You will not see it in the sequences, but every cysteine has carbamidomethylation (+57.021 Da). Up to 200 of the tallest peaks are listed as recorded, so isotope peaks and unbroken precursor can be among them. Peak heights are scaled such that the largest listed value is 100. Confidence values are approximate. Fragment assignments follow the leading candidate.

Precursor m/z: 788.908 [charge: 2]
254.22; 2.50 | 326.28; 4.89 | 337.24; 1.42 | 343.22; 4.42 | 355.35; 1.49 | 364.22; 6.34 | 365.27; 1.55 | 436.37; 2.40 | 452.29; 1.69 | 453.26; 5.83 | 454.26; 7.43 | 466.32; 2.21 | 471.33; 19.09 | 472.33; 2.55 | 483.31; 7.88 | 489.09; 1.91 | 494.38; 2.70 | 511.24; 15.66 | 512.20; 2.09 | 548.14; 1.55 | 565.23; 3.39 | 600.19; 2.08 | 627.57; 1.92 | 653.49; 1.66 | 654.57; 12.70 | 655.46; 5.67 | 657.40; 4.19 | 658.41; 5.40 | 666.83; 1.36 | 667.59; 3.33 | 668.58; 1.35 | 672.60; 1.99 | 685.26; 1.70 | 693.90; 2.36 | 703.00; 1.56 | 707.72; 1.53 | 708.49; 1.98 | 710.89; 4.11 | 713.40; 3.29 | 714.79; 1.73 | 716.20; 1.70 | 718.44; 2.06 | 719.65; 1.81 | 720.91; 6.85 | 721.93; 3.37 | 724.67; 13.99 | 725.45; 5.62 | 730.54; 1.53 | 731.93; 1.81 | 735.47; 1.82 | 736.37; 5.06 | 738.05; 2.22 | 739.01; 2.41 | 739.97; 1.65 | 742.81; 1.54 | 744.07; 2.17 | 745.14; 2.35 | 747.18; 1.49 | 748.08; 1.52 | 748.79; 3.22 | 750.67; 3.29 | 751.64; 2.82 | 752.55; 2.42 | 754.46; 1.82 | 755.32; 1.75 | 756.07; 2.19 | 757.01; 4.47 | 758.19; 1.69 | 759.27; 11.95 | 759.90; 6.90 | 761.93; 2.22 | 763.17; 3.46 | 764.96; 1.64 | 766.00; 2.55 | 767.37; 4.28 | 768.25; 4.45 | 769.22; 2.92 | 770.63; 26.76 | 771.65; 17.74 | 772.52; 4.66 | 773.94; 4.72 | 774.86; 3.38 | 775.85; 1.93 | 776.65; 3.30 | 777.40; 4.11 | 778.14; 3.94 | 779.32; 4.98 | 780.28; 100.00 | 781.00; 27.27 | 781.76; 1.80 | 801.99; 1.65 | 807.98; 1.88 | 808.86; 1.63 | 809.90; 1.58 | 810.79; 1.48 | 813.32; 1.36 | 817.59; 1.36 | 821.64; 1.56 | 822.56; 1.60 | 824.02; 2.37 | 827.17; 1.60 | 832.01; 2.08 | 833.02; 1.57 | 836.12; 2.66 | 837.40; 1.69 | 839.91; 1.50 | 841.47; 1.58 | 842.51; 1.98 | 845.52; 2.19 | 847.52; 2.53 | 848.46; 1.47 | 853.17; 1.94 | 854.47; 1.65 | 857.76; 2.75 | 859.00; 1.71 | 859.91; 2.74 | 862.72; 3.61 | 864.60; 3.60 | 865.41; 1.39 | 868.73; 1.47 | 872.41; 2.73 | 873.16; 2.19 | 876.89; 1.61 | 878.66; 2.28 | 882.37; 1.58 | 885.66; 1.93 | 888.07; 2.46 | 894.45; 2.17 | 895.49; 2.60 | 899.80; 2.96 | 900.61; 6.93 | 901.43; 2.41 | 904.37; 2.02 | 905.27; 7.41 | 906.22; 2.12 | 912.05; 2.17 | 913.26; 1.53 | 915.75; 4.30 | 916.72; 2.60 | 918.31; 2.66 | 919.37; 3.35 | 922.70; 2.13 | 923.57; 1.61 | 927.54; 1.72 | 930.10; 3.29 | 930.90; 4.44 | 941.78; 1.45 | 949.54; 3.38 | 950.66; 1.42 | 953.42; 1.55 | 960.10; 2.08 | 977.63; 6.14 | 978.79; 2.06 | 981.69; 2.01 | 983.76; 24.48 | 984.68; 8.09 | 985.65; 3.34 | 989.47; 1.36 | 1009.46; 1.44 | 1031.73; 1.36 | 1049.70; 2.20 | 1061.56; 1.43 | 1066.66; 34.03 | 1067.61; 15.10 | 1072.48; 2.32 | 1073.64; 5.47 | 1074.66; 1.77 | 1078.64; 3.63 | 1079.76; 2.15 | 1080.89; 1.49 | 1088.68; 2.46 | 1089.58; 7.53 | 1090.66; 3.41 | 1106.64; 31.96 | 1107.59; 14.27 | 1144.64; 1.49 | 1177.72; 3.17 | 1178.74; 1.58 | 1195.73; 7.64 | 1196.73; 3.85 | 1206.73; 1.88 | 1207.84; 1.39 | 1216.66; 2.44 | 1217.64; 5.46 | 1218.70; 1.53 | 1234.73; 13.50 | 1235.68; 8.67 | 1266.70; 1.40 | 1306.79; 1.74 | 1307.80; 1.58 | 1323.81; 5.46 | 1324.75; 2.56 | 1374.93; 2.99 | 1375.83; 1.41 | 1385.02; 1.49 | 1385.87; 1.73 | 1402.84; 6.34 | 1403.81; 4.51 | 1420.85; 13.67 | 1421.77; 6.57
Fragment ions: 254.22 [b2]; 326.28 [y3-NH3]; 343.22 [y3]; 364.22 [b3-H2O]; 471.33 [y4]; 472.33 [y4 isotope]; 483.31 [a4]; 494.38 [b4-NH3]; 511.24 [b4]; 512.20 [b4 isotope]; 713.40 [y6]; 718.44 [b6-H2O]; 736.37 [b6]; 780.28 [precursor-H2O^2]; 847.52 [b7-NH3]; 848.46 [b7-NH3 isotope]; 864.60 [b7]; 865.41 [b7 isotope]; 977.63 [b8]; 978.79 [b8 isotope]; 1066.66 [y9]; 1067.61 [y9 isotope]; 1088.68 [b9-H2O]; 1089.58 [b9-NH3]; 1090.66 [b9-NH3 isotope]; 1106.64 [b9]; 1107.59 [b9 isotope]; 1177.72 [y10-H2O]; 1178.74 [y10-H2O isotope]; 1195.73 [y10]; 1196.73 [y10 isotope]; 1216.66 [b10-H2O]; 1217.64 [b10-NH3]; 1218.70 [b10-NH3 isotope]; 1234.73 [b10]; 1235.68 [b10 isotope]; 1323.81 [y11]; 1324.75 [y11 isotope]; 1420.85 [y12]; 1421.77 [y12 isotope]
Proposed sequence: RPQEPQQLEQPAR 0.99
PTMs: none
Molecular formula: C66H109N23O22
Theoretical neutral mass: 1575.8118 Da
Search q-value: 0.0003
Species: Chlamydomonas reinhardtii

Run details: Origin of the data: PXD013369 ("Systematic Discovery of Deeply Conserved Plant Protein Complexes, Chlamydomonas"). Organism(s): Chlamydomonas reinhardtii. The sample: run type: fraction series; strain: UTEX 2337 (cell wall-less); material: whole cells; extract: nuclear extract (CelLytic PN kit); method: size exclusion fractionation (BioSep-SEC-s4000), Orbitrap Fusion; fraction: 34. Protease for the digest: trypsin. Fragment masses are of low resolution, good to about 0.5 m/z.